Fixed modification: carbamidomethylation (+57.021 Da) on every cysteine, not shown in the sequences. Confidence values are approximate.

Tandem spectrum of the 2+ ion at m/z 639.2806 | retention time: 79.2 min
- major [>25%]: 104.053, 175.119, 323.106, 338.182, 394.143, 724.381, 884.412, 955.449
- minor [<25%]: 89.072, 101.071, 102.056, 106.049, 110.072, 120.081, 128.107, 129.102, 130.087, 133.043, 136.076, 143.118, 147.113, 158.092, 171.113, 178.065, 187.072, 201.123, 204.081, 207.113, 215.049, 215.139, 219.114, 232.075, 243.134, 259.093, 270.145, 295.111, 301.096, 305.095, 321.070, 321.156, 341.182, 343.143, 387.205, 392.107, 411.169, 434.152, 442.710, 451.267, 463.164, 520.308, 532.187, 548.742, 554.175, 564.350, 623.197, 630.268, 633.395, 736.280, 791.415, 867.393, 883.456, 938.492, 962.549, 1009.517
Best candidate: [+27.9949]-YMACCLLYR (0.85); or something else (0.15)
Mods: formylation on the N-terminus | Calculated mass: 1276.5403 Da | Order not shown by the fragments: Y1-M2
Assignments: {"104.053": "imm(M)", "133.043": "imm(C(cam))", "136.076": "imm(Y)", "158.092": "y1-NH3", "175.119": "y1", "204.081": "int AC-CO", "232.075": "int AC", "295.111": "a2", "305.095": "b2-H2O", "321.070": "int CC", "321.156": "y2-NH3", "323.106": "b2", "338.182": "y2", "387.205": "int CLL", "392.107": "int ACC", "394.143": "b3", "434.152": "int CCL", "442.710": "y6++", "451.267": "y3", "554.175": "b4", "564.350": "y4", "630.268": "parent-H2O++", "724.381": "y5", "867.393": "y6-NH3", "884.412": "y6", "955.449": "y7"}

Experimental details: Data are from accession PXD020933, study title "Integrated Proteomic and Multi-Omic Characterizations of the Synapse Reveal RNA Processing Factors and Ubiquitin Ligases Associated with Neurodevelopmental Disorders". The study's record names Homo sapiens and Mus musculus. PSD fractionation (sucrose/Triton/deoxycholate) or antibody immunoprecipitation from cortex lysate; SDS-PAGE, gel slices trypsin-digested, peptides extracted, stage-tip desalting; nanoLC (EASY-nLC1200) on Q Exactive Plus Orbitrap. The sample: strain: hiPSC-derived induced neurons; material: induced neurons; time: 3 weeks; extract: postsynaptic density fraction. Enzyme: trypsin. Peptide fragmentation: HCD.